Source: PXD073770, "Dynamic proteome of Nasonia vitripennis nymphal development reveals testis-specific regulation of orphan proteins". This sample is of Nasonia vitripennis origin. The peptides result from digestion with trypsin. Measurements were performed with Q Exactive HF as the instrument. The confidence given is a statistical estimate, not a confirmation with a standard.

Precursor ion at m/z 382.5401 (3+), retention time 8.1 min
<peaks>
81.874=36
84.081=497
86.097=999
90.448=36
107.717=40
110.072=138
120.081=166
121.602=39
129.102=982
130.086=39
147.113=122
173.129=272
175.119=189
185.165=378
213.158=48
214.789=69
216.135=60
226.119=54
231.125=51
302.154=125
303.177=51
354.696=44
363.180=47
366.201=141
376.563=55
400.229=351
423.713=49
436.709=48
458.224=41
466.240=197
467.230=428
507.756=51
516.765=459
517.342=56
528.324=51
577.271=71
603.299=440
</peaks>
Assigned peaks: 84.081 immonium K-17, 86.097 immonium L/I, 110.072 immonium H, 175.119 y1, 185.165 a2, 213.158 b2, 302.154 y4^2, 303.177 y2, 366.201 y5^2, 423.713 y6^2, 458.224 y7-18^2, 466.240 y3, 467.230 y7^2, 507.756 y8-18^2, 516.765 y8^2, 603.299 y4
Top candidate: IVSDKHYQR
Reliability: secure
Next best: none in contention
Mods: none
Elemental formula: C50H80N16O15
Calculated mass: 1144.5989 Da
Matched intensity: 61%
Protein match: Aldehyde dehydrogenase domain-containing protein (100113596, A0A7M7QFQ1)
Position in protein: 440-448
Residues whose order the peaks leave open: none